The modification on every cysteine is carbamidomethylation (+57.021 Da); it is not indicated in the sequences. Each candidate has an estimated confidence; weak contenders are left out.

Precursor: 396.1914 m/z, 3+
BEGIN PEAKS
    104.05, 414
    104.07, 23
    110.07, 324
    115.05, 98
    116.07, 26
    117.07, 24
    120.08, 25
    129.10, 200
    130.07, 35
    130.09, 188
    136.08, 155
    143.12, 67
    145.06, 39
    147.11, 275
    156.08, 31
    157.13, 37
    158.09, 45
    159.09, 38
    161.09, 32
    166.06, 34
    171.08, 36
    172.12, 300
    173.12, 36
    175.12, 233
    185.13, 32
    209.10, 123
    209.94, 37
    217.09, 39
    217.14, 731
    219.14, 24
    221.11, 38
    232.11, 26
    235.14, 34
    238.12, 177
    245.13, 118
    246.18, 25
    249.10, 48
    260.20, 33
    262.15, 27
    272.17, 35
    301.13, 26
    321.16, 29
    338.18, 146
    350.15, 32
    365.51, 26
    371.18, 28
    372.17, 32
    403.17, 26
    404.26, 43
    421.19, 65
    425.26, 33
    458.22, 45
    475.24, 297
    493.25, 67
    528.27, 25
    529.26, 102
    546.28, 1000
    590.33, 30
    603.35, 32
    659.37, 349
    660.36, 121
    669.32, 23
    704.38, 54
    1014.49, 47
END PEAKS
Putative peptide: GGSGSHNWGTVK
Confidence: near certain, 99%
PTMs: none
Formula: C50H75N17O17
Precursor mass error: -0.3 ppm
Neutral mass: 1185.552 Da
Identified fragments: Imm-H at 110.07 | y(1) at 147.11 | y(1)-H2O at 129.10 | y(1)-NH3 at 130.09 | b(2) at 115.05 | y(9)++ at 493.25 | y(6) at 704.38 | y(4) at 404.26 | Imm-W at 159.09 | y(5) at 590.33 | y(2) at 246.18

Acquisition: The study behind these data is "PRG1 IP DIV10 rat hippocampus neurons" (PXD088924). The sample is from Rattus norvegicus. Sample details: material: primary hippocampal neurons, immunoprecipitate; time: 10 days in vitro. Digestion of the proteins employed trypsin. Instrument used: Q Exactive HF-X. Multiply charged fragments may be listed at their singly charged m/z, since the data were charge-deconvoluted.